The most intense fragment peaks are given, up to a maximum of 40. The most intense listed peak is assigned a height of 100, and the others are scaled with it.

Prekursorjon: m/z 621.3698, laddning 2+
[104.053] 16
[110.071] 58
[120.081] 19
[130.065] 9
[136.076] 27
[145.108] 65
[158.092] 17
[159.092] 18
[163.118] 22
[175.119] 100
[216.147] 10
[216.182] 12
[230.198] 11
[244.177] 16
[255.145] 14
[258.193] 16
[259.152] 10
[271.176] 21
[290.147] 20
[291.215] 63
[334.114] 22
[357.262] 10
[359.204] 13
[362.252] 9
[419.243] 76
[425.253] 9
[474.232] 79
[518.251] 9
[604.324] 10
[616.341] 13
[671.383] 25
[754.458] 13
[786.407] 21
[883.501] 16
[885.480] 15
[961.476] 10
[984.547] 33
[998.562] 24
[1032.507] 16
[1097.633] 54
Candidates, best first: {"[+144.1021]-LTEQLAGPLR": "secure"}
Calculated mass: 1240.7261 Da
Mass error: -0.9 ppm
Explained intensity: 31%
Bonds covered: 5 of 9
Measured neutral mass: 1240.725 Da
Labelled peaks: 145.108 (tag ion) | 158.092 (y1-NH3) | 175.119 (y1) | 230.198 (a1) | 258.193 (b1) | 271.176 (y2-NH3) | 425.253 (y4-NH3) | 616.341 (b4) | 754.458 (y7) | 883.501 (y8) | 984.547 (y9)

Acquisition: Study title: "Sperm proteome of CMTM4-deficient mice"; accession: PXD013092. Organism(s): Mus musculus. Experimental condition: material: sperm; itraq mix: Cmtm4 knockout and wild type. Proteins were subjected to digestion with trypsin. Instrument of acquisition: Q Exactive.